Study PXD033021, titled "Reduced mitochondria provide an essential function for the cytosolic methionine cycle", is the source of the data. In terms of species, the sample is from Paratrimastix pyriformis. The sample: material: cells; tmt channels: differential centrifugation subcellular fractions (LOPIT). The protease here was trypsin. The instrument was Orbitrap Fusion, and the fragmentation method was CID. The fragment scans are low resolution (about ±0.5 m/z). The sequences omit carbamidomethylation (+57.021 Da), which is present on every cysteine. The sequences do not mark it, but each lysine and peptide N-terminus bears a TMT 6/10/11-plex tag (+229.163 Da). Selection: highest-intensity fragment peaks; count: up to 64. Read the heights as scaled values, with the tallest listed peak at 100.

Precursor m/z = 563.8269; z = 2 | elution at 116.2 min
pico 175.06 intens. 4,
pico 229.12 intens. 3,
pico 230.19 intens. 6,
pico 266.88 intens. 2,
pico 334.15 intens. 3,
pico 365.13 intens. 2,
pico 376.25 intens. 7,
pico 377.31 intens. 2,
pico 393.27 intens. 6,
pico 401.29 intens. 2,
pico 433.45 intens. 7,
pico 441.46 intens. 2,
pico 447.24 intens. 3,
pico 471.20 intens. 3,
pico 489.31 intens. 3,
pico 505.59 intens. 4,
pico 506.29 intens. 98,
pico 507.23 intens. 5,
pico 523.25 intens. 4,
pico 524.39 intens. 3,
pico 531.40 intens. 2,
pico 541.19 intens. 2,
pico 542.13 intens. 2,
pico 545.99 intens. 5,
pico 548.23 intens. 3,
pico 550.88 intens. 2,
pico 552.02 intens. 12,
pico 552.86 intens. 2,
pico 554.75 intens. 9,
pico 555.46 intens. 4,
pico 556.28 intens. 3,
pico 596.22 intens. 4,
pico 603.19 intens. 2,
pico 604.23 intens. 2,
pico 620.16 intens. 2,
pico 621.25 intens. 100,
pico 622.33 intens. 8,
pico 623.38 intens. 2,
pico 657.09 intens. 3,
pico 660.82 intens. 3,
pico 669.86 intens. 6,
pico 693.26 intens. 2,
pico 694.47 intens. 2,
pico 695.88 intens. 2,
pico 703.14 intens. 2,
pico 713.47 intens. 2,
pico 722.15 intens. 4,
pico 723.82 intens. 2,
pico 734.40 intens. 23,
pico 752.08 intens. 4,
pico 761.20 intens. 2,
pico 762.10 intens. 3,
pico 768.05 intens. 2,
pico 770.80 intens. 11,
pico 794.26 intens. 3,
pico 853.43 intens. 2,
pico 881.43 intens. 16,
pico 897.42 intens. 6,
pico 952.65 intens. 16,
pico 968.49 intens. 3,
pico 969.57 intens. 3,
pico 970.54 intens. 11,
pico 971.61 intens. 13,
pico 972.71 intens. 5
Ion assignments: 175.06 y1, 229.12 y2-NH3, 376.25 y3-NH3, 377.31 y3-NH3 M+1, 506.29 y4 or b2, 554.75 parent-H2O++, 621.25 y5 or b3, 734.40 y6 or b4, 881.43 b5, 952.65 b6
Top hit: YLDIFAR (confidence 0.98)
Matched intensity: 56%
Bonds covered: 2 of 6
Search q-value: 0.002
Residues whose order the peaks leave open: Y1-F5